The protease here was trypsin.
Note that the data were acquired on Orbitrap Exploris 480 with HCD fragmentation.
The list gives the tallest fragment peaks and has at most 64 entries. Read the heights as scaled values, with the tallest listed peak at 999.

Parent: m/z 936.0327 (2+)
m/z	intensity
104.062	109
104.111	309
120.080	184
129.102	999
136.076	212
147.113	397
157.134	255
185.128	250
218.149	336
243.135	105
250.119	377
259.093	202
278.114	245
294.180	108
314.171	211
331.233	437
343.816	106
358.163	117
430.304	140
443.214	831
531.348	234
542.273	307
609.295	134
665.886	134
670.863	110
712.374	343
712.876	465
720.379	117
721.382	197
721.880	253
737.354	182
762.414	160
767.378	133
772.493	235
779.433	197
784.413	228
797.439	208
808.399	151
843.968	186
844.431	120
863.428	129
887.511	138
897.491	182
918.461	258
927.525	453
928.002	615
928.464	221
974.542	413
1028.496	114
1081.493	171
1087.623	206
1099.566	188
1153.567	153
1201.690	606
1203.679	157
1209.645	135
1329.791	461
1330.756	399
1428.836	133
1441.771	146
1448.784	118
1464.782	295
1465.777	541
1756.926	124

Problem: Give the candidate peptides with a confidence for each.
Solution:
  AIEEVKNLSDLQTVLAK | 99%

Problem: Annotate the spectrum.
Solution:
129.102: y1-H2O
147.113: y1
157.134: a2
185.128: b2
218.149: y2
243.135: internal-IE
259.093: internal-EE
314.171: b3
331.233: y3
358.163: internal-EEV
430.304: y4
443.214: b4
531.348: y5
542.273: b5
670.863: b12²⁺
712.374: b13-H2O²⁺
712.876: b13-NH3²⁺
721.382: b13²⁺
721.880: b13²⁺ isotope
762.414: b14-NH3²⁺
772.493: y7
779.433: y14²⁺
784.413: b7
843.968: y15²⁺
887.511: y8
897.491: b8
927.525: precursor-NH3²⁺
974.542: y9
1087.623: y10
1099.566: b10
1201.690: y11
1329.791: y12
1428.836: y13
1441.771: b13

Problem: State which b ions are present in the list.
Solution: b2, b3, b4, b5, b7, b8, b10, b12 and b13.

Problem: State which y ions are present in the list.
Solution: y1, y2, y3, y4, y5, y7, y8, y9, y10, y11, y12, y13, y14 and y15.

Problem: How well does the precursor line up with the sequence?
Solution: The calculated m/z equals 936.0278; accordingly, the error equals +5.2 ppm.